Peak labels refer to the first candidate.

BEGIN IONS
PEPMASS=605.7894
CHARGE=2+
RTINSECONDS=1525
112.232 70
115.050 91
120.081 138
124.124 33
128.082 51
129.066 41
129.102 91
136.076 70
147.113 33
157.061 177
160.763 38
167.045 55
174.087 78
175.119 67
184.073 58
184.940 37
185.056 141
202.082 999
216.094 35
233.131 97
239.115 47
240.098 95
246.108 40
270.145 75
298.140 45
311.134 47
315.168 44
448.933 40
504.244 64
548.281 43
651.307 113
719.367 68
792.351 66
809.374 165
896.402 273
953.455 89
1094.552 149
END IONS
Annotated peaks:
mz,ion
147.113,y1 +K
504.244,y4 +NNE
651.307,y5 +F
809.374,y7 +GT
896.402,y8 +S
202.082,b2 +SN
315.168,b3 +L
129.102,y1-H2O
792.351,y7-NH3
184.073,b2-H2O
185.056,b2-NH3
298.140,b3-NH3
174.087,a2
246.108,int(SGT)
120.081,imm F
Best hit: SNLSGTFNNEK
Chance of being right: 99%
Other possibilities: none in contention
Mods: none | Elemental formula: C50H79N15O20 | Theoretical neutral mass: 1209.5626 Da | Precursor error: +1.4 ppm | Bond coverage: 6 of 10 | Order not shown by the fragments: S1-N2, G5-T6, N8-E10

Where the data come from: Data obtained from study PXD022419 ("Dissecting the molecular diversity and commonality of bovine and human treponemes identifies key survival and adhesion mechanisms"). Recorded for this sample: organism: Treponema pedis; material: cell pellet. The proteins were cleaved with trypsin. MS instrument: Q Exactive.